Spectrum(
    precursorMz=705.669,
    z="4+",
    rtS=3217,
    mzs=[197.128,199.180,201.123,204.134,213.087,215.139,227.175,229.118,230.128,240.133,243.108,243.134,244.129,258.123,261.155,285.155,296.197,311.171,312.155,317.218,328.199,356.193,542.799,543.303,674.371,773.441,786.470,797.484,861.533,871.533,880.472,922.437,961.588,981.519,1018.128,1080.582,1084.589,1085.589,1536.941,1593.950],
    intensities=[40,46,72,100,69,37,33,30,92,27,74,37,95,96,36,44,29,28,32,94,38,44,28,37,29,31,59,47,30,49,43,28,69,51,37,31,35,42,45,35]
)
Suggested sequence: TAAWAGNILSIKPVIAIEK[+57.0215]GEVAILGK
Estimated probability: 35%
Ion assignments: 204.134: y(2) | 244.129: b(3) | 317.218: y(3) | 243.108: int(AGN) | 961.588: y(18)(2+) | 786.470: y(8) | 797.484: y(15)(2+) | 285.155: int(GNI) | 356.193: int(AGNI) | 880.472: b(9)-18 | 1018.128: y(19)(2+) | 1593.950: y(15) | 1080.582: b(11)-18 | 861.533: y(16)(2+)

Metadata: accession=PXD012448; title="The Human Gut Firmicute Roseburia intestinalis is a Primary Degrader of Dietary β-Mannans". Sample origin: Roseburia intestinalis L1-82. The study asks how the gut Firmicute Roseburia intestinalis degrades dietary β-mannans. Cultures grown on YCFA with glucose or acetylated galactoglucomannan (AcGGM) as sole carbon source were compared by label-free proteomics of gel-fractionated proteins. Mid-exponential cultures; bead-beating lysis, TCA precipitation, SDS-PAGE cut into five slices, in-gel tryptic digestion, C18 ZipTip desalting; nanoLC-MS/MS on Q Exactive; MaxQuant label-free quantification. Sample details: strain: L1-82; genome: PRJNA30005; medium: YCFA with 0.5% glucose; time: mid-exponential phase. Protein digestion was performed with trypsin. Mass spectrometer Q Exactive, fragmentation HCD.